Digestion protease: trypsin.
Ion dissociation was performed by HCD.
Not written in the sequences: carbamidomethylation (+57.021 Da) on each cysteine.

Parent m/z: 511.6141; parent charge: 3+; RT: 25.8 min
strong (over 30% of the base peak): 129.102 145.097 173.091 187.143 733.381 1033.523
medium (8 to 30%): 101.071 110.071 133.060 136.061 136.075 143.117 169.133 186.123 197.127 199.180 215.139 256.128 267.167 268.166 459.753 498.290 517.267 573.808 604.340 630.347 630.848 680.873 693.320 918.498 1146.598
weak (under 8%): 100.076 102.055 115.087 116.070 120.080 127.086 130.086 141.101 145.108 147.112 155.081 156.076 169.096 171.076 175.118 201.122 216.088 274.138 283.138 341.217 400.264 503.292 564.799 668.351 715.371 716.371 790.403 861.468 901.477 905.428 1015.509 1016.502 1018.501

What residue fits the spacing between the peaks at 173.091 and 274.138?
The difference is 101.047, which corresponds to threonine (T), residue mass 101.048.

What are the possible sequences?
#1 TATIIDGKETAREK: confident, 99%

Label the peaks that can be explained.
102.055 imm. E, 129.102 y1-H2O, 130.086 y1-NH3, 145.097 a2, 147.112 y1, 155.081 b2-H2O, 173.091 b2, 186.123 internal GK, 187.143 internal TI-CO, 197.127 internal TI-H2O, 215.139 internal TI, 256.128 b3-H2O, 274.138 b3, 459.753 y8++, 503.292 y4, 517.267 y9++, 564.799 y10-H2O++, 573.808 y10++, 604.340 y5, 630.347 y11++, 630.848 y11++ M+1, 680.873 y12++, 715.371 y6-H2O, 733.381 y6, 861.468 y7, 901.477 y8-NH3, 918.498 y8, 1015.509 y9-H2O, 1016.502 y9-NH3, 1033.523 y9, 1146.598 y10

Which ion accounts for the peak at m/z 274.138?
Peak at m/z 274.138, assigned b3: the first 3 residues (TAT), charge 1+.

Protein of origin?
Bifunctional protein FolD (folD, P54382), residues 2 to 15.